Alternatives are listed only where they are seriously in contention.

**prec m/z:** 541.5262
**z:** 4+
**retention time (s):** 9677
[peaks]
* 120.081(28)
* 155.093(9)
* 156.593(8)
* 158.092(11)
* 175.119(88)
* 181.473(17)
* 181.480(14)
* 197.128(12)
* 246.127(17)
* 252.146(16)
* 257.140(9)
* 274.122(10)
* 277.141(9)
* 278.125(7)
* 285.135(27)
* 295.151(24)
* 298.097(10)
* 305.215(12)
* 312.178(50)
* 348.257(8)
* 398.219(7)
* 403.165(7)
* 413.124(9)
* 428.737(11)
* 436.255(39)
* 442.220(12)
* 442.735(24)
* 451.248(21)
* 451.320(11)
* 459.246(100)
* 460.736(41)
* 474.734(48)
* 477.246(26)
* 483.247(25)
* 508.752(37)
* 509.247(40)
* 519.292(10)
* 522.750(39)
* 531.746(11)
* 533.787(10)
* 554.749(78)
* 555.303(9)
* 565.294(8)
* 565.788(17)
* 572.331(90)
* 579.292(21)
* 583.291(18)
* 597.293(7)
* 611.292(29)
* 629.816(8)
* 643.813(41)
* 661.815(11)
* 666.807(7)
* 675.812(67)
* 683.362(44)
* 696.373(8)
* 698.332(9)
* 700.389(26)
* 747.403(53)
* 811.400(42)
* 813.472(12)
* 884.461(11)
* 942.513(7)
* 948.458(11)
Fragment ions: 175.119 y1 +R | 312.178 y2 +H | 156.593 y2++ | 459.246 y3 +F | 572.331 y4 +L | 700.389 y5 +Q | 813.472 y6 +L | 942.513 y7 +E | 436.255 b1 +[TMTpro]-M | 583.291 b2 +M[Oxidation] | 696.373 b3 +L | 811.400 b4 +D | 948.458 b5 +H | 474.734 b5++ | 554.749 b6++ +C[Carbamidomethyl] | 611.292 b7++ +L | 675.812 b8++ +E | 158.092 y1-NH3 | 295.151 y2-NH3 | 442.220 y3-NH3 | 683.362 y5-NH3 | 519.292 b2-CH4SO | 747.403 b4-CH4SO | 884.461 b5-CH4SO | 666.807 b8-H2O++ | 246.127 internal-C[Carbamidomethyl]L-CO | 257.140 internal-FH-CO | 274.122 internal-C[Carbamidomethyl]L | 285.135 internal-FH | 298.097 internal-HC[Carbamidomethyl] | 398.219 internal-LFH | 403.165 internal-C[Carbamidomethyl]LE | 413.124 internal-DHC[Carbamidomethyl] | 120.081 imm. F | 305.215 whole tag
Leading candidate: [TMTpro]-MM[Oxidation]LDHC[Carbamidomethyl]LELQLFHR
Match probability: 98%
Molecular formula: C88[13C]7H152N24[15N]2O25S3
Calculated mass: 2162.0760 Da
Precursor error: -0.1 ppm
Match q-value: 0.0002
Residues whose order the peaks leave open: none

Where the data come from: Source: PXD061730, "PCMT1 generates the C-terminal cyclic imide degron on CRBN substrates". Organisms in this study: Homo sapiens and Mus musculus. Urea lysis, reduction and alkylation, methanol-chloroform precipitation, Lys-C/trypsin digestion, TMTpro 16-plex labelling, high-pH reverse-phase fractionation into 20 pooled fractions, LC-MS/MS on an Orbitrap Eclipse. Sample conditions: run type: fraction series; material: hippocampus; tmt channels: wild type and Crbn knockout mice (4 each); fraction: 4. Enzyme used for proteolysis: trypsin. Instrument: Orbitrap Eclipse (fragmentation by HCD).